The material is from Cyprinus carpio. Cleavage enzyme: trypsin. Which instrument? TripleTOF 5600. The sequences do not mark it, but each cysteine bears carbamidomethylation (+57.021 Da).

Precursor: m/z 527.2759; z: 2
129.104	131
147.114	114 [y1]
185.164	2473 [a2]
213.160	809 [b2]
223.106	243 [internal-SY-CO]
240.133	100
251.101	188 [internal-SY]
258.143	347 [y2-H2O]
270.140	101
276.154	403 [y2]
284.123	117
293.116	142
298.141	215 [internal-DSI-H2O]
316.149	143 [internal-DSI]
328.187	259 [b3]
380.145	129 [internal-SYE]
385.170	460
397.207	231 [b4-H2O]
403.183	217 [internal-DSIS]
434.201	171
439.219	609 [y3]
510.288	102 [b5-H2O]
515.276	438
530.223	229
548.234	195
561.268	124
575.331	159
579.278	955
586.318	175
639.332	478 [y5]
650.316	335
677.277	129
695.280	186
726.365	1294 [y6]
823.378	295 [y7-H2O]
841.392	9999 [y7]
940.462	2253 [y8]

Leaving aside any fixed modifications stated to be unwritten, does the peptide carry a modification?
No, nothing to report.

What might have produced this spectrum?
LVDSISYEK
Probability correct: 99%
Next best: none in contention

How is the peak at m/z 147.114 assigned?
For m/z 147.114, the assignment is y1: the last residue (K), charge 1+.

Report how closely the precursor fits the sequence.
Taking 527.2768 as the calculated m/z, the error equals -1.7 ppm.